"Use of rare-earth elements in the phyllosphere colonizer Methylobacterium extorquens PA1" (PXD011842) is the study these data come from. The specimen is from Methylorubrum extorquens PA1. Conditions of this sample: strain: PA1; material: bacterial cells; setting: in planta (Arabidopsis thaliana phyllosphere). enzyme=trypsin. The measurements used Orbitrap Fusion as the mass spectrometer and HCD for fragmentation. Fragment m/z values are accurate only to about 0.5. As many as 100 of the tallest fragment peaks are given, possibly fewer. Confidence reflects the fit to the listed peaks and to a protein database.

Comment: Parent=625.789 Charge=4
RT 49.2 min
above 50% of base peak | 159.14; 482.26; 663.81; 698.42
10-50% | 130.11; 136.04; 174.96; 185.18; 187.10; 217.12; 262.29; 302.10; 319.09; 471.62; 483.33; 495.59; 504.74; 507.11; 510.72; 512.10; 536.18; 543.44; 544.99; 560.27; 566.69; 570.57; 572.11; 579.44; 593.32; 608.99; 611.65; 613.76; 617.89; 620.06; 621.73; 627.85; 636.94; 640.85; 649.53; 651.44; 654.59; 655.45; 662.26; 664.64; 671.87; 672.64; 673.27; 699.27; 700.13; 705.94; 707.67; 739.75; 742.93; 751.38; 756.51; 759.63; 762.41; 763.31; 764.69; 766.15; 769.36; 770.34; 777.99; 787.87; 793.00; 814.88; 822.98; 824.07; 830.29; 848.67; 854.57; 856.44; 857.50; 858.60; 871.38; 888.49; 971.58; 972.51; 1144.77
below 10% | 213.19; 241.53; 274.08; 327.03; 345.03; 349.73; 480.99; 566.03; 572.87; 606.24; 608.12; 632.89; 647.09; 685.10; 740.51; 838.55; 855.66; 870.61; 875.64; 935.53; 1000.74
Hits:
#1 QALRDATDKASDAWDSASEYGSR (prob. 0.99)
Chemical formula: C103H158N32O41 | Monoisotopic mass: 2499.1262 Da | Explained intensity: 36% | Cleavages seen: 9 of 22
Fragment annotation: 136.04 -> immonium Y | 159.14 -> immonium W | 262.29 -> y(2) | 319.09 -> y(3) | 482.26 -> y(4) | 483.33 -> y(4)+i | 579.44 -> b(11)²⁺ or y(10)²⁺ | 593.32 -> y(5)-H2O | 636.94 -> b(12)²⁺ | 655.45 -> b(6) | 698.42 -> y(6) | 699.27 -> y(6)+i | 751.38 -> y(14)²⁺ or y(7)-H2O | 756.51 -> b(7) or b(14)-H2O²⁺ | 769.36 -> y(7) | 822.98 -> b(15)²⁺ | 856.44 -> y(8) | 857.50 -> b(16)-H2O²⁺ | 871.38 -> b(8) | 971.58 -> y(9) or a(9)